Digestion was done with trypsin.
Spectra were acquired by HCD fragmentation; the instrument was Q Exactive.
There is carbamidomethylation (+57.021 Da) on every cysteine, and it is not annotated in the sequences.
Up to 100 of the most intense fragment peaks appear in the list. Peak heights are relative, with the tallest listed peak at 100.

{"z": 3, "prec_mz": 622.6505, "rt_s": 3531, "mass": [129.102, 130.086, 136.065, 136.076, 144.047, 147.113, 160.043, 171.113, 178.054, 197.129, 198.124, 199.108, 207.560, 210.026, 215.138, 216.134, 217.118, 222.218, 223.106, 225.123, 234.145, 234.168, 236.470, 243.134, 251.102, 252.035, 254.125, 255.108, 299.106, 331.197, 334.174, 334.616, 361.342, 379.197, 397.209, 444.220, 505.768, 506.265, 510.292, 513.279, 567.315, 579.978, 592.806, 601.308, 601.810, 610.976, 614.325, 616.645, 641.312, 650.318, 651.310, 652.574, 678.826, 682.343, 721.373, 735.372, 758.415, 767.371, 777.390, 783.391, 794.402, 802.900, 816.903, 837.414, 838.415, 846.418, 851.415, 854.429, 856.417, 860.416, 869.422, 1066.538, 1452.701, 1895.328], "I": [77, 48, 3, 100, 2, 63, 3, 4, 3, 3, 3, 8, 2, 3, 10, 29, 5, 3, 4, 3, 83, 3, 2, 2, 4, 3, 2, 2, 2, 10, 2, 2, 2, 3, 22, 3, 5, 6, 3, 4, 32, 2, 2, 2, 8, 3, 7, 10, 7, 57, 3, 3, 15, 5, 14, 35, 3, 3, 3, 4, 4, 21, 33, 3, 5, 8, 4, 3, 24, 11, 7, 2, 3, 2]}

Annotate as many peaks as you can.
129.102	y1-H2O
130.086	y1-NH3
136.076	immonium Y
147.113	y1
171.113	internal-GL
199.108	y3(2+)
215.138	a2
216.134	y2-H2O
217.118	y2-NH3
223.106	internal-YS-CO
225.123	b2-H2O
234.145	y2
243.134	b2
251.102	internal-YS
334.174	internal-GLY
379.197	y3-H2O
397.209	y3
444.220	internal-DRAT
505.768	y9(2+)
510.292	y4
513.279	b4
567.315	y5
592.806	b10(2+)
616.645	p-H2O(3+)
641.312	b11-H2O(2+)
650.318	b11(2+)
678.826	b12(2+)
682.343	y6
735.372	b13(2+)
783.391	y7
816.903	b14(2+)
838.415	b7-H2O
851.415	b15-H2O(2+)
854.429	y8
856.417	b7
860.416	b15(2+)
1066.538	b9-NH3
1452.701	b13-NH3

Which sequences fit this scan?
ELNREVDRATN[Deamidated]GLYSK
P(correct): 99%
Alternative assignments: none found